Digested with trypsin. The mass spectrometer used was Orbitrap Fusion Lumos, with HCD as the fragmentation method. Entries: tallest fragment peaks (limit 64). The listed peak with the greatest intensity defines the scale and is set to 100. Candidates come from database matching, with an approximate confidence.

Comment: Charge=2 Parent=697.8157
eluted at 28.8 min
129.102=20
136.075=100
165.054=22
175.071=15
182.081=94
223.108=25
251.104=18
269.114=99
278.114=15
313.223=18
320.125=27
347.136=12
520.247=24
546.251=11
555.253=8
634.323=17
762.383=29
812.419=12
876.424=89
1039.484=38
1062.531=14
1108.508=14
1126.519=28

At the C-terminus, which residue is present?
Y (tyrosine).

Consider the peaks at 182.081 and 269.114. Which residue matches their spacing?
For a gap of 87.033, the match is serine (S), with residue mass 87.032.

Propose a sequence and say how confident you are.
KALSSM[+15.9949]GANYSSY, 99%

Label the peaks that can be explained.
ion	m/z
immonium Y	136.075
internal SS	175.071
y1	182.081
y2-18	251.104
y2	269.114
internal NY	278.114
b3	313.223
b10^2	520.247
b11-17^2	555.253
b6	634.323
b8	762.383
b9	876.424
b10	1039.484
b11-18	1108.508
b11	1126.519